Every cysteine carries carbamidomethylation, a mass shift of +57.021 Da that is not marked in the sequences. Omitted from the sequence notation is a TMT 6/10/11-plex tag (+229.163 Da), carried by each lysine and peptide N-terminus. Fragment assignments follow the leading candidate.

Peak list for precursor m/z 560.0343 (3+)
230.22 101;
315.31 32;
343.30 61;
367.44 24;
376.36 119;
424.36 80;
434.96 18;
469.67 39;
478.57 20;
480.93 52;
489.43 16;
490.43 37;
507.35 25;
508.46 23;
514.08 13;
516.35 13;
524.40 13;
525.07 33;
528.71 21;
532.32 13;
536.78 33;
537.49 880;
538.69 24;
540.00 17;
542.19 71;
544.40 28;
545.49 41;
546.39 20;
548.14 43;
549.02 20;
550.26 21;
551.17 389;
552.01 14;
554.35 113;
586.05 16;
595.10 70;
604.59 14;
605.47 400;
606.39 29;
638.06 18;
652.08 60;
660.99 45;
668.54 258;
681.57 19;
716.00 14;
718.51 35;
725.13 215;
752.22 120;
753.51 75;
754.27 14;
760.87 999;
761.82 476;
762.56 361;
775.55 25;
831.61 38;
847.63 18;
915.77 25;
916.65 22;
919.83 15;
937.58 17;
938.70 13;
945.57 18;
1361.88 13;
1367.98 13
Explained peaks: {"y1 +K": 376.36, "y2++ +K": 367.44, "y3 +N": 847.63, "y3++": 424.36, "y4++ +L": 480.93, "y5++ +L": 537.49, "y6++ +D": 595.10, "y7++ +F": 668.54, "b1 +L": 343.30, "b2 +F": 490.43, "b3 +D": 605.47, "b4 +L": 718.51, "b5 +L": 831.61, "b7++ +NK": 652.08, "a1": 315.31, "precursor-H2O+++": 554.35, "b3 isotope": 606.39}
Potential peptides:
1. LFDLLNKK, 99%
Mods: only the fixed ones
Elemental formula: C71[13C]12H139N14[15N]3O18
Calculated monoisotopic mass: 1677.0798 Da
Bonds covered: 7 of 7
Measured neutral mass: 1677.081 Da

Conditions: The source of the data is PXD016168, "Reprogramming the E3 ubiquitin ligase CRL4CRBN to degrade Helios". Species sampled: Homo sapiens. Experimental condition: run type: fraction series; strain: Jurkat; material: cells; health: T-cell acute lymphoblastic leukemia cell line; time: 4 hours; tmt channels: vehicle (DMSO) x3, ALV1 1 µM, ALV2 1 µM; fraction: 18. Proteins were cut into peptides with trypsin. Instrument: Orbitrap Fusion Lumos (fragmentation by CID). The fragment scans are low resolution (about ±0.5 m/z).